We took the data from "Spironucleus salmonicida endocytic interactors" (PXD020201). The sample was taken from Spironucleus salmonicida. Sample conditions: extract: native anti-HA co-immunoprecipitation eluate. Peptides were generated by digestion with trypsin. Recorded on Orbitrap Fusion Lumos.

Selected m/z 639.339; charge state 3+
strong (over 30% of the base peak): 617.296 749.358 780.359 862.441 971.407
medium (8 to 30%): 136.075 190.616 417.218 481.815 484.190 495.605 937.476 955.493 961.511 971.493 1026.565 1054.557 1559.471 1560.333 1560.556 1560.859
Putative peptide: LRQQLNDSVITQQNMK, probability 0.60
Labelled peaks: 749.358 y6+, 862.441 y7+, 1054.557 b9+, 937.476 b8-H2O+, 955.493 b8+, 1026.565 a9+, 961.511 y8+